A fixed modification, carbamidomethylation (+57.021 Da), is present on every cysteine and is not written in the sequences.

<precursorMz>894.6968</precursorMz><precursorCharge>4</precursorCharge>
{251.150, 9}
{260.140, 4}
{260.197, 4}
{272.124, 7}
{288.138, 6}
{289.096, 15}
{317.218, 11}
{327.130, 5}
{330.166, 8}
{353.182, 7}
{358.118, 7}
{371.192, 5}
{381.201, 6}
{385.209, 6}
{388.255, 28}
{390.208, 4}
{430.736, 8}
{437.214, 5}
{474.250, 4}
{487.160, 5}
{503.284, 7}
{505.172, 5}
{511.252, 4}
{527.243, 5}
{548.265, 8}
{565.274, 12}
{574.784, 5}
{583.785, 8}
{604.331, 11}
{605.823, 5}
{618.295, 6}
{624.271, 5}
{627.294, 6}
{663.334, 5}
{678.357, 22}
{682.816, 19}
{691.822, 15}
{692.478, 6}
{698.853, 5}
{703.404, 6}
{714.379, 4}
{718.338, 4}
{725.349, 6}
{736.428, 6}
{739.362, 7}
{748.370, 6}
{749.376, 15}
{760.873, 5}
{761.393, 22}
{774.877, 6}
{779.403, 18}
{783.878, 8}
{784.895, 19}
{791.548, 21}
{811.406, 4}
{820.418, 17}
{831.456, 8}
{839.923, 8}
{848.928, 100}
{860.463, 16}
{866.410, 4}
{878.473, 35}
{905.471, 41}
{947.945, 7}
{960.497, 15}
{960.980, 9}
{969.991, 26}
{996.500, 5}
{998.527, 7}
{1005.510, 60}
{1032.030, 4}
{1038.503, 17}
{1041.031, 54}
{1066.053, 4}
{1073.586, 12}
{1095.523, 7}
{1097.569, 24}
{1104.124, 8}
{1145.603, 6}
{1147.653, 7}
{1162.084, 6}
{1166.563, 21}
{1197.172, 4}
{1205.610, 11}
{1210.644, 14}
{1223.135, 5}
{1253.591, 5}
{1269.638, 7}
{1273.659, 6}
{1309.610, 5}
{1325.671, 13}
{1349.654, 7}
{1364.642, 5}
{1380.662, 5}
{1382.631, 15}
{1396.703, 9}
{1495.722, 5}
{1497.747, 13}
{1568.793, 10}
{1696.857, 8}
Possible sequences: {"LHADQLTVCGASELAAELGAATADHLEQVTDAGLK": "secure"}
Modifications: only the fixed ones
Chemical formula: C151H247N43O55S
Calculated mass: 3574.7573 Da
Precursor mass error: +0.2 ppm
Share of listed intensity explained: 85%
Bonds covered: 31 of 34
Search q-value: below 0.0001
Taxon: Myxococcus xanthus
Observed mass: 3574.758 Da
Residues whose order the peaks leave open: L1-H2, A3-D4, L34-K35
Assignments: 260.197 (y2 +LK), 317.218 (y3 +G), 388.255 (y4 +A), 503.284 (y5 +D), 604.331 (y6 +T), 703.404 (y7 +V), 831.456 (y8 +Q), 960.497 (y9 +E), 1073.586 (y10 +L), 1210.644 (y11 +H), 605.823 (y11²⁺), 1325.671 (y12 +D), 663.334 (y12²⁺), 1396.703 (y13 +A), 698.853 (y13²⁺), 1497.747 (y14 +T), 749.376 (y14²⁺), 1568.793 (y15 +A), 784.895 (y15²⁺), 820.418 (y16²⁺ +A), 1696.857 (y17 +G), 848.928 (y17²⁺), 905.471 (y18²⁺ +L), 969.991 (y19²⁺ +E), 1005.510 (y20²⁺ +A), 1041.031 (y21²⁺ +A), 1097.569 (y22²⁺ +L), 1162.084 (y23²⁺ +E), 1205.610 (y24²⁺ +S), 1269.638 (y26²⁺ +GA), 1349.654 (y27²⁺ +C), 251.150 (b2 +LH), 437.214 (b4 +AD), 565.274 (b5 +Q), 678.357 (b6 +L), 779.403 (b7 +T), 390.208 (b7²⁺), 878.473 (b8 +V), 1038.503 (b9 +C), 1095.523 (b10 +G), 548.265 (b10²⁺), 1166.563 (b11 +A), 583.785 (b11²⁺), 1253.591 (b12 +S), 627.294 (b12²⁺), 1382.631 (b13 +E), 691.822 (b13²⁺), 1495.722 (b14 +L), 748.370 (b14²⁺), 783.878 (b15²⁺ +A), 811.406 (y16-H2O²⁺), 839.923 (y17-H2O²⁺), 960.980 (y19-H2O²⁺), 996.500 (y20-H2O²⁺), 1032.030 (y21-H2O²⁺), 761.393 (b7-H2O), 381.201 (b7-H2O²⁺), 860.463 (b8-H2O), 430.736 (b8-H2O²⁺), 574.784 (b11-H2O²⁺), 618.295 (b12-H2O²⁺), 1364.642 (b13-H2O), 682.816 (b13-H2O²⁺), 739.362 (b14-H2O²⁺), 774.877 (b15-H2O²⁺), 272.124 (int AAE), 289.096 (int CGA), 330.166 (int SEL), 353.182 (int LEQ-H2O), 371.192 (int LEQ), 385.209 (int ELAA)

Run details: Taxonomy: Myxococcus xanthus DK 1622. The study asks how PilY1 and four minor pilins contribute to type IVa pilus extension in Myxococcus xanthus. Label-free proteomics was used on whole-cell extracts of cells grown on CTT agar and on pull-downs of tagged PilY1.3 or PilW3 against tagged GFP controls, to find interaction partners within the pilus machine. enzyme=trypsin. Mass spectrometer: Q Exactive.